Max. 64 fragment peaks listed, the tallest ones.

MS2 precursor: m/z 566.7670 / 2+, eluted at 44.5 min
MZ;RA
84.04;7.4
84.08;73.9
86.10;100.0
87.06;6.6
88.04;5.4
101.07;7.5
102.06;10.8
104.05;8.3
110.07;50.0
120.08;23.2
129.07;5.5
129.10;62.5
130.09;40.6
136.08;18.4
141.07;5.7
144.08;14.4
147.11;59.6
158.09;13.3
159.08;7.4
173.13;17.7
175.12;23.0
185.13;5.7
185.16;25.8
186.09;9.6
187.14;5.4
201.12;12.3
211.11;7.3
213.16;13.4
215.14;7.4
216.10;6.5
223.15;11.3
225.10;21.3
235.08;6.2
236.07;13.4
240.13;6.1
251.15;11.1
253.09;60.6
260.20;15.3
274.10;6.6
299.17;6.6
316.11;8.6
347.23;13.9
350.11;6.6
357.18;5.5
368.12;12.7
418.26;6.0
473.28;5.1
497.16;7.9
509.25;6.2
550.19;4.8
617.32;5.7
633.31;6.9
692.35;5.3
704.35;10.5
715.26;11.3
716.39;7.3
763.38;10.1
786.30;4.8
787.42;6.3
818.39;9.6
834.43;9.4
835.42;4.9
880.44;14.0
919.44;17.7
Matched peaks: imm(E-H2O) at 84.04; imm(K-NH3) at 84.08; imm(L/I) at 86.10; a1 at 88.04; imm(E) at 102.06; imm(H) at 110.07; imm(F) at 120.08; y1-H2O at 129.10; y1-NH3 at 130.09; int AS-H2O at 141.07; y1 at 147.11; int AS at 159.08; int SL-CO at 173.13; int SL at 201.12; a2 at 225.10; b2-H2O at 235.08; b2 at 253.09; y2 at 260.20; int DEA at 316.11; y3 at 347.23; b3-H2O at 350.11; b3 at 368.12; y4 at 418.26; b4 at 497.16; y9 2+ at 509.25; b5-H2O at 550.19; b6 at 715.26; b7 at 786.30; y8 at 880.44
Matches:
#1 DHDEAFASLK	confident
Molecular formula: C49H73N13O18 | Monoisotopic mass: 1131.5197 Da | Precursor mass error: -0.2 ppm | Intensity explained: 67% | Bonds covered: 8 of 9 | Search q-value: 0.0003 | Neutral mass: 1131.519 Da | Stretches of unproven order: A5-F6

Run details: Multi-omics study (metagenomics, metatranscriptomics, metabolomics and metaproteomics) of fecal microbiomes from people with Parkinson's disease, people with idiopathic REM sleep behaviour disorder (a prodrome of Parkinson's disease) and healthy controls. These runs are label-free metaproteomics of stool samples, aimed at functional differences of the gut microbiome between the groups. The sample: organism: human gut metagenome; material: feces. The protease used was trypsin. The instrument in this experiment was Q Exactive HF.